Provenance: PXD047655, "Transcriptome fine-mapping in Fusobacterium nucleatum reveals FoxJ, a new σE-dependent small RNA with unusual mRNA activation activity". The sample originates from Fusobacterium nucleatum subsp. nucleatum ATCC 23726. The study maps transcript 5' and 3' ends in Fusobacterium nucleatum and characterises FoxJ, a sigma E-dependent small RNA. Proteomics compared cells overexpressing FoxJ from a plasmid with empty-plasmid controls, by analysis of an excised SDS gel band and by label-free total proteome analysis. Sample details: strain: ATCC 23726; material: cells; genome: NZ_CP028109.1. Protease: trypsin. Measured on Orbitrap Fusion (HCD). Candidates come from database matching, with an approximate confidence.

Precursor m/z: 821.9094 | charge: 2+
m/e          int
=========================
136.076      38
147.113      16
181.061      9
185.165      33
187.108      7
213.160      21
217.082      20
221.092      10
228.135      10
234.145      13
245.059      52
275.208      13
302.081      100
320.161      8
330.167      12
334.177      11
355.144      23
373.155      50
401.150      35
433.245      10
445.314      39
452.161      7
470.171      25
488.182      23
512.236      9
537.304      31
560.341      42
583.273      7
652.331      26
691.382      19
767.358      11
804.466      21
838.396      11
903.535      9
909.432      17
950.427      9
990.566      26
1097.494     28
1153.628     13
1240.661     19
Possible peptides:
  IVYGIGMAADN[+0.9840]GGYIK (confidence 0.99)
Formula: C74H115N17O23S
Calculated mass: 1641.8072 Da
Error: -1.8 ppm
Share of listed intensity explained: 31%
Backbone bonds with an ion: 9 of 15
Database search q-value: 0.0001
Protein match: Outer membrane autotransporter barrel domain protein (HMPREF0397_0489, D5RBA4)
Location: 3080-3095
Protein's organism: Fusobacterium nucleatum
Residues the ladder does not order: I1-V2, Y3-G4, G6-M7, G12-I15
Fragment annotation:
136.076 imm. Y
185.165 a2
537.304 y5
1097.494 y11
652.331 y6
213.160 b2
909.432 y9
147.113 y1
838.396 y8
334.177 internal YGI
767.358 y7
228.135 internal GIG
433.245 b4
320.161 internal VYG